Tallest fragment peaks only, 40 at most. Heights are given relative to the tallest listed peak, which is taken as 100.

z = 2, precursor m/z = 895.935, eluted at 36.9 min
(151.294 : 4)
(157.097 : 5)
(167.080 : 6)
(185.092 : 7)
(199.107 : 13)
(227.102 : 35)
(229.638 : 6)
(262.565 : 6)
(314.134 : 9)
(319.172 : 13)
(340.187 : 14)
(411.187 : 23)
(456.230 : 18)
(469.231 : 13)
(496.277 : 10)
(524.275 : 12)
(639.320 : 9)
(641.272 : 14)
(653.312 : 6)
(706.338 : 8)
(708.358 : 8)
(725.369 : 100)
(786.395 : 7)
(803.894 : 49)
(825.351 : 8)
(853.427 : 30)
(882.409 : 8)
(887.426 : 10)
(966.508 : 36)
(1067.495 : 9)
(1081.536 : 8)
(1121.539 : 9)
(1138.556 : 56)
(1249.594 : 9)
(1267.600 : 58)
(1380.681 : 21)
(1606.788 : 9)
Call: PSPEIEGDLQPATHGSR, 0.99
Monoisotopic mass: 1789.8595 Da | Cleavages seen: 10 of 16 | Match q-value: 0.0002 | From protein: NADH dehydrogenase [ubiquinone] 1 alpha subcomplex subunit 8 (NDUFA8, P51970) | Protein positions: 150-166 | Organism: Homo sapiens | Measured neutral mass: 1789.855 Da | Stretches of unproven order: P1-S2, P3-E4, P11-T13, G15-R17
Identified fragments:
- 319.17: y3
- 456.23: y4
- 725.37: y7
- 853.43: y8
- 966.51: y9
- 1081.54: y10
- 1138.56: y11
- 1267.60: y12
- 1380.68: y13
- 1606.79: y15
- 803.89: y15^2
- 185.09: b2
- 411.19: b4
- 524.28: b5
- 653.31: b6
- 1121.54: y11-NH3
- 1249.59: y12-H2O
- 167.08: b2-H2O
- 157.10: a2
- 496.28: a5
- 887.43: precursor-NH3^2
- 199.11: int PE-CO
- 227.10: int PE
- 314.13: int SPE
- 340.19: int PEI
- 469.23: int PEIE
- 641.27: int PEIEGD

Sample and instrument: Taxonomy: Homo sapiens. Proteolysis: trypsin. Spectrometer: Orbitrap Fusion Lumos.